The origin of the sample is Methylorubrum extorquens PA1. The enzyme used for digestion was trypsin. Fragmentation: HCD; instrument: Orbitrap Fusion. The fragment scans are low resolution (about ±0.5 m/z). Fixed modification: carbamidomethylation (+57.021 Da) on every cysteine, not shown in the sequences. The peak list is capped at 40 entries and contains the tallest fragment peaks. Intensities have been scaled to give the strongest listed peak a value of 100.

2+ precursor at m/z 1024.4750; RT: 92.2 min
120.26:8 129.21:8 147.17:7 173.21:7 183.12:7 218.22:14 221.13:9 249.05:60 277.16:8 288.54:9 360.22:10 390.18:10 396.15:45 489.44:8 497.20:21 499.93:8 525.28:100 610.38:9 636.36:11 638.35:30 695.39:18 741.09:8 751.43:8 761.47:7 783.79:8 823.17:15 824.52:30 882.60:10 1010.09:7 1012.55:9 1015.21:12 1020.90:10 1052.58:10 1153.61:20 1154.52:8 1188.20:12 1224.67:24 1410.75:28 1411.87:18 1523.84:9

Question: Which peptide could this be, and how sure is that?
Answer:
- (-17.03)-QHFELGEATGLMDFEAAAK, 99%

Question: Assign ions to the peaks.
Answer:
- F immonium, 120.26
- y1-H2O, 129.21
- y1, 147.17
- y2, 218.22
- a2, 221.13
- b2, 249.05
- y4, 360.22
- b3, 396.15
- a4, 497.20
- b4, 525.28
- a5, 610.38
- y6, 636.36
- b5, 638.35
- b6, 695.39
- y7, 751.43
- b7, 824.52
- y8, 882.60
- y10, 1052.58
- y11, 1153.61
- y11 13C, 1154.52
- y12, 1224.67
- y14, 1410.75
- y14 13C, 1411.87
- y15, 1523.84

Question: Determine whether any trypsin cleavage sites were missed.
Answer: It has none.